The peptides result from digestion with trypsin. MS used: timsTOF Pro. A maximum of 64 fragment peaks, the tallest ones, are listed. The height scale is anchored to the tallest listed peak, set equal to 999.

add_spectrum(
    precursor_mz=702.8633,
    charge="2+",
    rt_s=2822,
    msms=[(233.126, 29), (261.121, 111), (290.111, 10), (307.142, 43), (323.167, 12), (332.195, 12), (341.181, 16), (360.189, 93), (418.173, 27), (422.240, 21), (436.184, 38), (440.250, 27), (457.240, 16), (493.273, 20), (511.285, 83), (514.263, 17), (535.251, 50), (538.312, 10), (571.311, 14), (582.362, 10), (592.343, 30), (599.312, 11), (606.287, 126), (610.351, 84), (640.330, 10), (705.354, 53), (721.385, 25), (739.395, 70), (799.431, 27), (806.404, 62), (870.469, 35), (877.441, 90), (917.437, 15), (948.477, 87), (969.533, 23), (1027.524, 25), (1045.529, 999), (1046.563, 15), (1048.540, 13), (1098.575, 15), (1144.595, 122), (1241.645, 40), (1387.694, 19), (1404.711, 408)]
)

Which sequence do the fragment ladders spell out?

The 2+ precursor ion, m/z 702.8633, has neutral mass 1403.712 Da.

y ions, from the C-terminus, starting at water plus a proton (19.018):
y2 307.142: +288.124 = a gap that could be C(+57.02) + K
y3 436.184: +129.042 = E
y4 535.251: +99.067 = V
y5 606.287: +71.036 = A
y6 705.354: +99.067 = V
y7 806.404: +101.050 = T
y8 877.441: +71.037 = A
y9 948.477: +71.036 = A
y10 1045.529: +97.052 = P
y11 1144.595: +99.066 = V
y12 1241.645: +97.050 = P
Final y -> MH+: 163.07 = Y

From a start of one proton (1.007), the b ions read from the N-terminal end:
b2 261.121: +260.114 = a gap that could be L/I + M(+15.99), or P + Y
b3 360.189: +99.068 = V
b4 457.240: +97.051 = P
b6 599.312: +142.072 = perhaps A + A
b8 799.431: +200.119 = a gap that could be L/I + S, or T + V
b9 870.469: +71.038 = A
b10 969.533: +99.064 = V
b11 1098.575: +129.042 = E
Going from the last b ion to the whole peptide (MH+ minus water): 288.13 = a gap that could be C(+57.02) + K

Result: YPVPAATVAVE<gap 288.124>, incomplete where a mass is shown.

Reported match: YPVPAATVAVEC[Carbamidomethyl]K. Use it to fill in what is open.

288.124: C[Carbamidomethyl]K, 288.126 by calculation
The peptide's calculated mass is 1403.712 Da.

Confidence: 0.99
Fragment assignments: y2 307.142; y3 436.184; y4 535.251; y5 606.287; y6 705.354; y7 806.404; y8 877.441; y9 948.477; y10 1045.529; y11 1144.595; y12 1241.645; b2 261.121; b3 360.189; b4 457.240; b6 599.312; b8 799.431; b9 870.469; b10 969.533; b11 1098.575; y2-NH3 290.111; y3-H2O 418.173; y10-H2O 1027.524; y10-H2O++ 514.263; a2 233.126; a3 332.195; precursor 1404.711; internal-PAAT 341.181; internal-PAATV 440.250; internal-PAATVA 511.285